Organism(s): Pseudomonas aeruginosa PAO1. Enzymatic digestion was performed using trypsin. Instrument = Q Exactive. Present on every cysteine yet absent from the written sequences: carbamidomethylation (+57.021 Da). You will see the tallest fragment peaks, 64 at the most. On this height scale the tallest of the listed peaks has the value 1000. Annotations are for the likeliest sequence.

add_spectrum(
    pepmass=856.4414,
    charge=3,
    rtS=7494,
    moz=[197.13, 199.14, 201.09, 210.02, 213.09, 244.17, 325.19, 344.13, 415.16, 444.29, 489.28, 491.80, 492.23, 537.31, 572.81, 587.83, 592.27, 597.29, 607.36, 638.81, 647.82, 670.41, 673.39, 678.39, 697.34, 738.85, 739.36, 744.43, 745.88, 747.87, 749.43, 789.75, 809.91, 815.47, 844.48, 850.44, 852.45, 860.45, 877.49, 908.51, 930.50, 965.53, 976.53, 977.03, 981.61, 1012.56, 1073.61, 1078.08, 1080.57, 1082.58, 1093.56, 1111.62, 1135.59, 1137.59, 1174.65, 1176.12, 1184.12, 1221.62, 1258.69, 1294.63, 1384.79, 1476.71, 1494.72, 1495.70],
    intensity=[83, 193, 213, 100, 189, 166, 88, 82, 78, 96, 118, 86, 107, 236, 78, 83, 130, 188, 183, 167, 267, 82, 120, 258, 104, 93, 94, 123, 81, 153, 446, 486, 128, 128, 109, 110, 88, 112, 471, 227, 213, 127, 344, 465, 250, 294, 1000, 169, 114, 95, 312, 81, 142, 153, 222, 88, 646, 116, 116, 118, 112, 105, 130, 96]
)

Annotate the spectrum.
- y4, 444.29
- y5, 607.36
- y6, 678.39
- y7, 749.43
- y8, 877.49
- y10, 1073.61
- y10++, 537.31
- y11, 1174.65
- y11++, 587.83
- y13, 1384.79
- y15++, 844.48
- y16++, 908.51
- y17++, 977.03
- y18++, 1012.56
- y19++, 1078.08
- y20++, 1135.59
- y21++, 1184.12
- y21+++, 789.75
- b2, 201.09
- b10++, 592.27
- b12++, 697.34
- b13, 1494.72
- b13++, 747.87
- b13-H2O, 1476.71
- b13-H2O++, 738.85
- precursor-H2O+++, 850.44
- internal PV, 197.13
- internal PD, 213.09
- internal PVQ, 325.19
- internal PDM, 344.13
- internal PDMA, 415.16
- b13-H2O++ 13C, 739.36

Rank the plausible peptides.
AEPDMAHQRFPLTPVQAAYVLGR
Confidence: 0.99
Runners-up: nothing close